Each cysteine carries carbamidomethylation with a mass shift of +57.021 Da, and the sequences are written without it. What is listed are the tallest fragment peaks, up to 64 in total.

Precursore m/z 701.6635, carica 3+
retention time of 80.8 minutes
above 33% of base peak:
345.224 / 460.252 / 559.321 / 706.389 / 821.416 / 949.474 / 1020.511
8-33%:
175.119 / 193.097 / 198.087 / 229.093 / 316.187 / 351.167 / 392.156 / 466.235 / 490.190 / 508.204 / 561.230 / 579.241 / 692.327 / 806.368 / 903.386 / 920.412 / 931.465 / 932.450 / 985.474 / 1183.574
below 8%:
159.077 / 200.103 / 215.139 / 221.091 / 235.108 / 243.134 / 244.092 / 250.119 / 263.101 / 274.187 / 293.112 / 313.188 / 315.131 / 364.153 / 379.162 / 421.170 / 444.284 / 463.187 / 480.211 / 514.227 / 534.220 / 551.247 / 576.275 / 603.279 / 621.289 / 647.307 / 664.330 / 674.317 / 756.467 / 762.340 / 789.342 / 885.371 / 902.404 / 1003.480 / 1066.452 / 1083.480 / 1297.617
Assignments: b2 at 159.077; y1 at 175.119; int GY-CO at 193.097; b3-H2O at 198.087; int AQ at 200.103; int GY at 221.091; int NN at 229.093; int YA at 235.108; int QD at 244.092; int DF at 263.101; y2 at 274.187; int YE at 293.112; int AQD at 315.131; y3 at 345.224; a4 at 351.167; int YEA at 364.153; b4 at 379.162; int NNY at 392.156; int GYEA at 421.170; y4 at 460.252; y8-H2O++ at 466.235; a5 at 480.211; b5-H2O at 490.190; b5 at 508.204; a6 at 551.247; y5 at 559.321; b6-H2O at 561.230; b6 at 579.241; a7 at 664.330; b7-H2O at 674.317; b7 at 692.327; y6 at 706.389; b8-NH3 at 789.342; b8 at 806.368; y7 at 821.416; b9-H2O at 902.404; b9-NH3 at 903.386; b9 at 920.412; y8-H2O at 931.465; y8-NH3 at 932.450; y8 at 949.474; y9-NH3 at 1003.480; y9 at 1020.511; b10-NH3 at 1066.452; b10 at 1083.480; y10 at 1183.574; y11 at 1297.617
ID: ASGYEALNNYAQDFVDAVR
Confidence: 99%
Molecular formula: C92H135N25O32; Share of listed intensity explained: 89%; Cleavages seen: 16 of 18; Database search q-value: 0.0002; Stretches of unproven order: A1-S2, G3-Y4

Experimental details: Species: Segatella baroniae B14. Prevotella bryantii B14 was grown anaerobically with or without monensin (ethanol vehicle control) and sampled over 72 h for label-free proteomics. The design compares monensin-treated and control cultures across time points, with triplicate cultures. Experimental condition: strain: B14; material: cells; medium: M2-B. Protease: trypsin. Spectra from Q Exactive HF, fragmentation method HCD.